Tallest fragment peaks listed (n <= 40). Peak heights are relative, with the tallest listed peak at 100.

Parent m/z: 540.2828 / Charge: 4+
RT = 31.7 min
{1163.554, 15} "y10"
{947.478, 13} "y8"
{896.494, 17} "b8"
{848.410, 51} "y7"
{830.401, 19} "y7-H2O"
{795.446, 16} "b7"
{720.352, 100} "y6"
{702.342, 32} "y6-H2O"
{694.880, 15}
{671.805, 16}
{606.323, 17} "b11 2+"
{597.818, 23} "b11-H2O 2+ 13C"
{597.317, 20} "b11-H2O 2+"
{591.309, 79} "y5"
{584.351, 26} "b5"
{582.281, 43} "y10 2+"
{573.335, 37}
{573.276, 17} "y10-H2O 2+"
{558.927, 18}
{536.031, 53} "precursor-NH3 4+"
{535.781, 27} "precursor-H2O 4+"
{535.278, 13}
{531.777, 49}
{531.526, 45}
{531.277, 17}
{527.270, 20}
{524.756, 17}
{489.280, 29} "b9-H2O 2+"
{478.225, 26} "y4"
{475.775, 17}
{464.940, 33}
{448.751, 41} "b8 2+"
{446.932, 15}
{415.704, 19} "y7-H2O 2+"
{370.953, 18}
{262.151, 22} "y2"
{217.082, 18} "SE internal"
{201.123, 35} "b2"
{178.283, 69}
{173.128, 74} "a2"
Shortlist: {"SLLRNPNTVSEVQELSESR": "99%"}
Formula: C89H152N28O34
Error: -0.2 ppm
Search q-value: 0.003
From protein: 2-oxoglutarate dehydrogenase E1 component (odhA, P23129)
Protein positions: 787-805
Organism: Bacillus subtilis

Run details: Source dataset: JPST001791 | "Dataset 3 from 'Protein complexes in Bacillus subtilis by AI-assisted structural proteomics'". organism=Bacillus subtilis subsp. subtilis str. 168. Sample details: strain: 168; material: cells, soluble proteome; treatment: in-cell crosslinking with DSSO; extract: crosslinked peptides enriched by cation exchange and size exclusion chromatography. Proteins were cut into peptides with trypsin. Measured on Orbitrap Fusion Lumos.